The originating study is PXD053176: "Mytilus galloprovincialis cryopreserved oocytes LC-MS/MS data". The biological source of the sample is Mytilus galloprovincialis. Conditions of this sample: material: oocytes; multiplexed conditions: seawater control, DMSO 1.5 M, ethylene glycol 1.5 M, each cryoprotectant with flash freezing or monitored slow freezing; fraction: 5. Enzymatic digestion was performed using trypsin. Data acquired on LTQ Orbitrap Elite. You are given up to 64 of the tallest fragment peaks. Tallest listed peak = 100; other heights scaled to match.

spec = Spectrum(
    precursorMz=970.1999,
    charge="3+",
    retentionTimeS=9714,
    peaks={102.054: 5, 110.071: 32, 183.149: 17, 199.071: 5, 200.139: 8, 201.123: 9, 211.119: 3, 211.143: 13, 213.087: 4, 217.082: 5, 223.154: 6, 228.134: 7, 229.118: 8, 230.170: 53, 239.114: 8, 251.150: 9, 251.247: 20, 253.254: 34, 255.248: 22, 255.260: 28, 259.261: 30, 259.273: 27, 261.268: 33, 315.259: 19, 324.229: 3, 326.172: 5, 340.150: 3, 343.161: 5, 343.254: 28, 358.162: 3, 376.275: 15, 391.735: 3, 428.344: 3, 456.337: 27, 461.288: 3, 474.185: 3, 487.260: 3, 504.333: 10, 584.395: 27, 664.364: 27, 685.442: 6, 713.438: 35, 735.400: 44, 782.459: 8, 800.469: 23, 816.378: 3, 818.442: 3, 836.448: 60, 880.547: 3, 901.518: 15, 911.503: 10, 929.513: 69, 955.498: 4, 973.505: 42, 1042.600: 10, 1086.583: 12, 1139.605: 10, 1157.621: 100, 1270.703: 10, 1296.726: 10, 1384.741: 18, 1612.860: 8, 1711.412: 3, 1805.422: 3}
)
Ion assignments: 102.054 [E immonium] | 110.071 [H immonium] | 183.149 [internal PI-CO] | 199.071 [internal ES-H2O] | 200.139 [internal IN-CO] | 201.123 [internal ID-CO] | 211.119 [internal HT-CO] | 211.143 [internal PI] | 213.087 [internal DP] | 217.082 [internal ES] | 223.154 [internal LH-CO] | 228.134 [internal IN] | 229.118 [internal ID] | 230.170 [cleaved tag] | 239.114 [internal HT] | 251.150 [internal LH] | 315.259 [a1] | 324.229 [internal PIL] | 326.172 [internal IDP] | 340.150 [internal EID-H2O] | 343.161 [internal DIN] | 343.254 [b1] | 358.162 [internal EID] | 376.275 [y1] | 428.344 [a2] | 456.337 [b2] | 461.288 [internal PILH] | 474.185 [internal QESE] | 487.260 [y6++] | 504.333 [y2] | 584.395 [b3] | 664.364 [y3] | 685.442 [a4] | 713.438 [b4] | 735.400 [y4] | 782.459 [b5-H2O] | 800.469 [b5] | 818.442 [y5-H2O] | 836.448 [y5] | 901.518 [a6] | 911.503 [b6-H2O] | 929.513 [b6] | 955.498 [y6-H2O] | 973.505 [y6] | 1042.600 [b7] | 1086.583 [y7] | 1139.605 [b8-H2O] | 1157.621 [b8] | 1270.703 [b9] | 1296.726 [y9] | 1384.741 [b10] | 1612.860 [b12]
Possible identities:
1. [TMT6plex]-IIQESEIDINIDPILHTAC[Carbamidomethyl]QK[TMT6plex], near certain
Monoisotopic mass: 2907.5781 Da | Backbone bonds with an ion: 18 of 20 | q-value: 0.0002 | Residues the ladder does not order: I11-D12, P13-I14